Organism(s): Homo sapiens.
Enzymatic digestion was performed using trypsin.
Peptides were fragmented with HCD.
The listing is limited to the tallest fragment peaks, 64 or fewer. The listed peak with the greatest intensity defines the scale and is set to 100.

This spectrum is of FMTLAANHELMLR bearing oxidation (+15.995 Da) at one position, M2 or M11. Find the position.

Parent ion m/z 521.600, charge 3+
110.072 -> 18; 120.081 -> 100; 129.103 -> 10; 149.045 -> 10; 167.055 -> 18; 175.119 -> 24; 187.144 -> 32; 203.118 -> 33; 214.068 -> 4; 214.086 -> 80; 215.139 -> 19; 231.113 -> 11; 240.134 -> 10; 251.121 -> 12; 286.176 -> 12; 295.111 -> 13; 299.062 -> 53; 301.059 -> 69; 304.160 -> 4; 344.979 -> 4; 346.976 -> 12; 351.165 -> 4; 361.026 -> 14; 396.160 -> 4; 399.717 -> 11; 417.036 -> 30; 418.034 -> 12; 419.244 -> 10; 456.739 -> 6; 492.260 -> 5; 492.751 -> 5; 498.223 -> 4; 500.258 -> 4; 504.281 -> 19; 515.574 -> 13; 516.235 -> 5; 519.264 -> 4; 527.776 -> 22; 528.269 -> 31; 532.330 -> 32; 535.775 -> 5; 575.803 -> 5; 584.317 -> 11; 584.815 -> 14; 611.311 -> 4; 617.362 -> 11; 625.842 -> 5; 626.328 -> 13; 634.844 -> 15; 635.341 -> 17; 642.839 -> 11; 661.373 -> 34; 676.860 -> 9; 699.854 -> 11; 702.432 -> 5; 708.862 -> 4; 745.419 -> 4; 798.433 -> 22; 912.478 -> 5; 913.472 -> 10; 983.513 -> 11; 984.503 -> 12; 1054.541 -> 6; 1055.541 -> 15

A modification at M2 accounts for y4 at 532.330, y5 at 661.373 and y6 at 798.433, whereas one at M11 does not. The modification is assigned to M2: FM(ox)TLAANHELMLR.

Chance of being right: 99%
Fragment ions: 110.072 = H immonium | 120.081 = F immonium | 175.119 = y1 | 231.113 = b2-CH4SO | 286.176 = TLA internal | 295.111 = b2 | 396.160 = b3 | 399.717 = y6++ | 419.244 = y3 | 456.739 = y7++ | 492.260 = y8++ | 516.235 = b9++ | 519.264 = y9-NH3++ | 527.776 = y9++ | 532.330 = y4 | 575.803 = y10-NH3++ | 584.317 = y10++ | 584.815 = y10++ M+1 | 625.842 = y11-H2O++ | 626.328 = y11-NH3++ | 634.844 = y11++ | 635.341 = y11++ M+1 | 661.373 = y5 | 699.854 = y12-NH3++ | 798.433 = y6 | 912.478 = y7 | 983.513 = y8 | 1054.541 = y9